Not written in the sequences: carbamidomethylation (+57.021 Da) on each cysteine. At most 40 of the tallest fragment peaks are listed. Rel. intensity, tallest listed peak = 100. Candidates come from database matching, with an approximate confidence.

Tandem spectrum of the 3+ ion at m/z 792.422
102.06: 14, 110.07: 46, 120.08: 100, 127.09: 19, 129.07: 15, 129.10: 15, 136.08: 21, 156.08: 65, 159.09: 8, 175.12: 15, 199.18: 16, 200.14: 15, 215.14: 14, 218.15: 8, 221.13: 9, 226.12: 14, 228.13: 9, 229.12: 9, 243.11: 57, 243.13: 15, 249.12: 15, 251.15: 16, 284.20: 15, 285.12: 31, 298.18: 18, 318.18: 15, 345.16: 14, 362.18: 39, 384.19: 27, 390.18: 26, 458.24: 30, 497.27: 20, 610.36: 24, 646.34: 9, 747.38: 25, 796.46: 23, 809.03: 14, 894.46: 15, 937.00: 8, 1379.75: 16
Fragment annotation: Imm-E = 102.06, Imm-H = 110.07, Imm-F = 120.08, b2 = 129.07, y1 = 156.08, Imm-W = 159.09, int(NL-CO) = 200.14, int(NL) = 228.13, int(ID) = 229.12, b3 = 243.11, int(LH) = 251.15, y2 = 285.12, int(FIG) = 318.18, a4 = 362.18, y3 = 384.19, b4 = 390.18, y4 = 497.27, y5 = 610.36, y7 = 796.46, y17^2 = 937.00, y13 = 1379.75
Possible peptides:
1. AGNFIGWLHIDGANLSVLLVEH - confident, 99%
Mods: none
Molecular formula: C110H167N29O30
Theoretical neutral mass: 2374.2434 Da
Explained intensity: 66%
Bonds covered: 11 of 21
Taxon: Homo sapiens
Neutral mass: 2374.244 Da

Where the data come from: Source organism: Homo sapiens. Conditions of this sample: material: saliva; clinical group: healthy; fraction: 1. Fragmentation method: HCD.